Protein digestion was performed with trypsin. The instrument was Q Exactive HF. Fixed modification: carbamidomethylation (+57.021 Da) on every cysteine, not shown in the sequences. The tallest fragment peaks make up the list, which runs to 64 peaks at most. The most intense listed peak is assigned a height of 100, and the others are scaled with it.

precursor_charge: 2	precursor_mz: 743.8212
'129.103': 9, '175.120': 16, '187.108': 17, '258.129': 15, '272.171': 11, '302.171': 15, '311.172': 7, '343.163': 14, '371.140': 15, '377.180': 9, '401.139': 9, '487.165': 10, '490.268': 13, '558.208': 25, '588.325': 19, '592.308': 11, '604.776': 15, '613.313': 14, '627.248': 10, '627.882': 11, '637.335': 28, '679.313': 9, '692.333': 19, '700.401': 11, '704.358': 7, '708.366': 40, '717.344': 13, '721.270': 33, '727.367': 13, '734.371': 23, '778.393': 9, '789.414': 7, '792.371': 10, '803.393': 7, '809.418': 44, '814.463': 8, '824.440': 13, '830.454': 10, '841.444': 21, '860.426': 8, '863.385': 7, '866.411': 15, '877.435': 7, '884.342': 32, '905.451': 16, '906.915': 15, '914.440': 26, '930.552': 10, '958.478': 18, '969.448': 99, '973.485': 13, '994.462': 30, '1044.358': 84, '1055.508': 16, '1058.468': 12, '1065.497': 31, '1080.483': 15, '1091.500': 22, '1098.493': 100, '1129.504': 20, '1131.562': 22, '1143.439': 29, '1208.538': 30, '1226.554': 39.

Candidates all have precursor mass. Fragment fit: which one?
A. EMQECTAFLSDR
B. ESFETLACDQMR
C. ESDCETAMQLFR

Candidate A. Ion matches (b and y): 9 for A, 2 for B and 1 for C.

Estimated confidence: almost certain, 99%
Fragment ions:
mz,ion
175.12,y1
371.14,b3-H2O
377.18,y3
490.27,y4
604.78,y10-H2O²⁺
637.34,y5
708.37,y6
809.42,y7
969.45,y8
1080.48,y9-H2O
1098.49,y9
1208.54,y10-H2O
1226.55,y10